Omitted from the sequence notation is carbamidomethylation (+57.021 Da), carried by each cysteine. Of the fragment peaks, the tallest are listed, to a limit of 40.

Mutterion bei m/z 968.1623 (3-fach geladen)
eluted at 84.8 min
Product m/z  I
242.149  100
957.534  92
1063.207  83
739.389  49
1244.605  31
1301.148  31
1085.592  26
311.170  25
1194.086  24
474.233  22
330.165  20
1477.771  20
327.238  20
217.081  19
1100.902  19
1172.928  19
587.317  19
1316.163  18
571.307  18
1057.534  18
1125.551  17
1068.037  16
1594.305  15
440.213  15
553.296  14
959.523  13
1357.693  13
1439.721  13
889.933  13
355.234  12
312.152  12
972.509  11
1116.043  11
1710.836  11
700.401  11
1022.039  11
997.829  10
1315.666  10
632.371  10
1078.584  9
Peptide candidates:
1. SGKTDEELVEIINNNFDLRPGCLLR (prob. 60%)
2. something unlisted (prob. 40%)
Assigned peaks: 972.509: y16(2+) | 1022.039: y17(2+) | 1078.584: y18(2+) | 1315.666: y22(2+) | 1316.163: y22(2+) isotope
Probably mixed in: VAALSELPVNYILTHDSIGVGEDGPTHQPVETVSGLR, 4+, precursor 968.50. Ions: 242.149: b3 | 355.234: b4 | 571.307: b6 | 632.371: y6 | 957.534: y9 | 1085.592: y10 | 1477.771: y14

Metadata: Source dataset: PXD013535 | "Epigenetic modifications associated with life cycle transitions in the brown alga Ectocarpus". Source species: Ectocarpus siliculosus. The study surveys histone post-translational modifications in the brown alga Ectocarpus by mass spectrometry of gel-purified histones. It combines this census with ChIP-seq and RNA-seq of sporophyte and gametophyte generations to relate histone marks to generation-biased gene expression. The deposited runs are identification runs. The sample was digested using trypsin. The peptide ions were fragmented by HCD; the mass spectrometer was Q Exactive HF-X.